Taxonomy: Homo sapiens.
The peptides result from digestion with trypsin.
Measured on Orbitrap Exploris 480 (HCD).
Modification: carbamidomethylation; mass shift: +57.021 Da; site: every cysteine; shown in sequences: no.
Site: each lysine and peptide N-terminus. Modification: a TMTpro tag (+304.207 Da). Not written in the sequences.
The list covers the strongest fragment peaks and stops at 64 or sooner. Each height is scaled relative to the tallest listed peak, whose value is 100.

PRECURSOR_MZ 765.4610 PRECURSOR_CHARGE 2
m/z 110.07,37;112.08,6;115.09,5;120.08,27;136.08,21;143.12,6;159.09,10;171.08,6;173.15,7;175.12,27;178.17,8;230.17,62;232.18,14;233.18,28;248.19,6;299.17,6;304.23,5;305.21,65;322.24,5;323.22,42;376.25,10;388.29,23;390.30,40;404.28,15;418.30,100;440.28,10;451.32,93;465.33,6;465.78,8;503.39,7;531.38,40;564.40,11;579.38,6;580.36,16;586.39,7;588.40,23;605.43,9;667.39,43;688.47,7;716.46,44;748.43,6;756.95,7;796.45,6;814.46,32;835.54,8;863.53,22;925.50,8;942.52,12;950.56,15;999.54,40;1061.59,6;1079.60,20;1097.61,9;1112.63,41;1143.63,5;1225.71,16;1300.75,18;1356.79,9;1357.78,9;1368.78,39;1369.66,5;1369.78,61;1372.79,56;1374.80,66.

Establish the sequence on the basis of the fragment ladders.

With a charge of 2+, the precursor at m/z 765.4610 amounts to 1528.907 Da as a neutral molecule.

Reading from the C-terminal end, the y series starts at water plus a proton (19.018):
y1 451.32: +432.30 = K(+304.21)
y2 580.36: +129.04 = E
y3 667.39: +87.03 = S
y4 814.46: +147.07 = F
y5 942.52: +128.06 = Q
y6 999.54: +57.02 = G
y7 1112.63: +113.09 = L/I
Intact peptide (MH+) less the final y ion: 417.28 = L/I with the terminal +304.21

We read the b series from the N-terminus, starting from a proton (1.007):
b1 418.30: +417.29 = L/I with the terminal +304.21
b2 531.38: +113.08 = L/I
b3 588.40: +57.02 = G
b4 716.46: +128.06 = Q
b5 863.53: +147.07 = F
b6 950.56: +87.03 = S
b7 1079.60: +129.04 = E
The last b ion falls 432.30 short of MH+ minus water, which corresponds to K(+304.21)

So the match is LLGQFSEK, and its mass works out to 1528.911 Da. Telling L from I takes more than these masses.

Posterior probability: 99%
Matched peaks: b1+ at 418.30; y1+ at 451.32; whole tag at 305.21; b4+ at 716.46; y3+ at 667.39; y7+ at 1112.63; a1+ at 390.30; y6+ at 999.54; b2+ at 531.38; y4+ at 814.46; F immonium at 120.08; b3+ at 588.40; b5+ at 863.53; b7+ at 1079.60; y2+ at 580.36; b6+ at 950.56; y5+ at 942.52; a5+ at 835.54; y5-NH3+ at 925.50; parent-NH3++ at 756.95; a4+ at 688.47; a2+ at 503.39; y4-H2O+ at 796.45; b7-H2O+ at 1061.59; internal LGQ at 299.17